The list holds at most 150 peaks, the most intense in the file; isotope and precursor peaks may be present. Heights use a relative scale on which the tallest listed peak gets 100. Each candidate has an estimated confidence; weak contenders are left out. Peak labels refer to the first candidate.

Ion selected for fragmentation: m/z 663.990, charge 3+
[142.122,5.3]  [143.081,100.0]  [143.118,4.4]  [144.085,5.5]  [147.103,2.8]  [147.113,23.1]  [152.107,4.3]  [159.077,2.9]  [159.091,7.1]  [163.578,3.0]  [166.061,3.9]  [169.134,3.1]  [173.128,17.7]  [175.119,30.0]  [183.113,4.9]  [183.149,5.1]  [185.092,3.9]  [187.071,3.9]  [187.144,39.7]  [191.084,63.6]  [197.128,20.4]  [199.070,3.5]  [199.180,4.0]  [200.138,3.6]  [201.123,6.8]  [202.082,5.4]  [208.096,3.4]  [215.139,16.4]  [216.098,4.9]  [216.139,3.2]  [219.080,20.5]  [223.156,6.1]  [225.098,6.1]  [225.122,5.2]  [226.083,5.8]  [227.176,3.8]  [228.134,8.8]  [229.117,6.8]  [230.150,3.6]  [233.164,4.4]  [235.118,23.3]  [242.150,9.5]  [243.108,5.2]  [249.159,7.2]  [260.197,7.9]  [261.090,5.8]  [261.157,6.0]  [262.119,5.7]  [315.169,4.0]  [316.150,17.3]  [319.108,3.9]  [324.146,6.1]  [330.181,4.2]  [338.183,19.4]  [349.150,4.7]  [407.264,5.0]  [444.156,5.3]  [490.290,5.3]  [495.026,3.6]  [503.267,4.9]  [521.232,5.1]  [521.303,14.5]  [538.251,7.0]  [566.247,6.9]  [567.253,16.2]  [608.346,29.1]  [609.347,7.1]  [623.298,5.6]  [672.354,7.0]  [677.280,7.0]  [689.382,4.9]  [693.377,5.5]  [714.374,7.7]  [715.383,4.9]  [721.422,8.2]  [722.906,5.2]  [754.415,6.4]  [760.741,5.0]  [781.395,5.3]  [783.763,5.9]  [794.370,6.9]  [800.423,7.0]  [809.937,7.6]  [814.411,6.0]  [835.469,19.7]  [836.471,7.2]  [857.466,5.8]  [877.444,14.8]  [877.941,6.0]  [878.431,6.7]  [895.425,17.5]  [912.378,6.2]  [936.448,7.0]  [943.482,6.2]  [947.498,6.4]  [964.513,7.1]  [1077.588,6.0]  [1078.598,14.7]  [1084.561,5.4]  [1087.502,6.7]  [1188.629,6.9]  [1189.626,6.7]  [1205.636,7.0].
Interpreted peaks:
147.113	y1
260.197	y2
407.264	y3
521.303	y4
261.157	y4++
608.346	y5
721.422	y6
835.469	y7
964.513	y8
1077.588	y9
1205.636	y10
219.080	b2
912.378	b7
947.498	y8-NH3
1188.629	y10-NH3
877.444	y14-NH3++
444.156	b4-NH3
191.084	a2
349.150	int(SNF)
566.247	int(QNWH)
159.091	imm W
567.253	int(QNWH) M+1
609.347	y5 M+1
836.471	y7 M+1
877.941	y14-NH3++ M+1
1078.598	y9 M+1
1189.626	y10-NH3 M+1
Hits:
* SMQNWHQLENLSNFIK picked at isotope +1	0.45
* SMQNWHQ[Deamidated]LENLSNFIK	0.25
* SMQN[Deamidated]WHQLENLSNFIK	0.15
* SMQ[Deamidated]NWHQLENLSNFIK	0.05
Protein match: Calponin-2 (CNN2, Q99439)
Organism: Homo sapiens
Neutral mass: 1988.948 Da (M+1 peak)

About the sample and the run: This sample is of Homo sapiens origin. Sample conditions: material: cultured cells; fraction: HILIC fraction 13. The peptides come from proteins digested with trypsin. Peptide fragmentation: HCD.